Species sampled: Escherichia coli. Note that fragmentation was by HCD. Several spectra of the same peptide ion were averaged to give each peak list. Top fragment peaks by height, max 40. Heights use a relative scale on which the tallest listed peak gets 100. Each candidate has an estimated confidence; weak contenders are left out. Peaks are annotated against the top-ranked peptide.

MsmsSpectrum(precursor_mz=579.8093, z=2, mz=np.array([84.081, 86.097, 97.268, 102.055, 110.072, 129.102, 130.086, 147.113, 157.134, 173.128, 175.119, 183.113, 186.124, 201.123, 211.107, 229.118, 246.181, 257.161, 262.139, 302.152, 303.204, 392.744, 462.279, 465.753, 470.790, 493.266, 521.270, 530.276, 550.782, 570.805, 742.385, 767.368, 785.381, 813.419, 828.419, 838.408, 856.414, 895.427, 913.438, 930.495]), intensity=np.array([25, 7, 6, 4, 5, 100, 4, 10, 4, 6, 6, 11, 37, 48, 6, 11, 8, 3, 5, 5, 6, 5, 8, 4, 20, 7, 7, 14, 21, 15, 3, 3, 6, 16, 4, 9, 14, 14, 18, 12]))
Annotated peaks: 246.181 [y2], 303.204 [y3], 930.495 [y9], 465.753 [y9++], 229.118 [b2], 785.381 [b7], 856.414 [b8], 913.438 [b9], 521.270 [b10++], 211.107 [b2-H2O], 767.368 [b7-H2O], 838.408 [b8-H2O], 895.427 [b9-H2O], 102.055 [a1], 201.123 [a2], 828.419 [a8], 570.805 [prec-H2O++], 257.161 [int(AGK)], 84.081 [imm(K-NH3)]
Candidate sequences:
1) EVAEREAAGKV, probability 99%
PTMs: none | Matched intensity: 42% | Source protein: 1-acyl-sn-glycerol-3-phosphate acyltransferase (plsC, P26647) | Position in protein: 235-245